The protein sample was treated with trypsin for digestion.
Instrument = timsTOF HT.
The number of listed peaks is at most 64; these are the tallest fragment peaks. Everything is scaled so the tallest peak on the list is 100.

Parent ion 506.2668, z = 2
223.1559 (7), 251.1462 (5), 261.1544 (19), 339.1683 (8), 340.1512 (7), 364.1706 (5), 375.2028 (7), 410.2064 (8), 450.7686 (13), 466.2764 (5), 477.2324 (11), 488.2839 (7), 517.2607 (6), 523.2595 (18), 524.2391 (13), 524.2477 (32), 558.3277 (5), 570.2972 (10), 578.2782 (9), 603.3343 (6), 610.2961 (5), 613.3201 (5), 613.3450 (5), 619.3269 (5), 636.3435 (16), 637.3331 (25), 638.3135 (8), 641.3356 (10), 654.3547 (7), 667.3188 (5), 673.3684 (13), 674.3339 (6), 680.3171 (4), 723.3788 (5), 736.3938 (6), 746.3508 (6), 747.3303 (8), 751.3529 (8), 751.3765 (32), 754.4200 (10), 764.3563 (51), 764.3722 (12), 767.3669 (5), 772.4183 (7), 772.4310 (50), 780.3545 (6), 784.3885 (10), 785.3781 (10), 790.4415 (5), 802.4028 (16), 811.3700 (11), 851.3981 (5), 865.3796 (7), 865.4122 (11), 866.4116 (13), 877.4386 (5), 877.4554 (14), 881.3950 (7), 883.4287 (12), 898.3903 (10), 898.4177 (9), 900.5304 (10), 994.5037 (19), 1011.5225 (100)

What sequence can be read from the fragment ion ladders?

The precursor at m/z 506.2668 with charge 2+ has a neutral mass of 1010.519 Da.

y ladder, read from the C-terminal end, beginning with water plus a proton (19.018):
y2 261.1544: +242.1366 = perhaps E + L/I, or K + N (order unknown)
y3 375.2028: +114.0484 = N
y4 488.2839: +113.0811 = L/I
y6 673.3684: +185.0845 = perhaps A + N, or G + Q (order unknown)
Subtract the last y ion from the whole peptide (MH+): 338.16 = unidentified residues

b-ion series, N-terminus onward, starting at 1.007 (a proton):
b(n) 339.1683: +338.1610 = unidentified residues
b(n) 410.2064: +71.0381 = A
b(n) 524.2477: +114.0413 = N
b(n) 637.3331: +113.0854 = L/I
b(n) 751.3765: +114.0434 = N
b(n) 865.4122: +114.0357 = N
Gap from the last b ion to MH+ - H2O: 128.10 = K

Together the steps give (338.1610 Da)ANLNNK, with each open stretch written as its mass. L is written for L/I.

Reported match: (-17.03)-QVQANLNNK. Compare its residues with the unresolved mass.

338.1610: (-17.03)-QVQ, 338.159 by calculation
Whole peptide: calculated 1010.515 Da, measured 1010.519.

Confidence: 99%
Ion assignments: 261.1544 -> y2 | 339.1683 -> b3 | 375.2028 -> y3 | 410.2064 -> b4 | 488.2839 -> y4 | 524.2477 -> b5 | 619.3269 -> b6-H2O | 637.3331 -> b6 | 673.3684 -> y6 | 723.3788 -> a7 | 751.3765 -> b7 | 784.3885 -> y7-NH3 | 865.4122 -> b8 | 1011.5225 -> precursor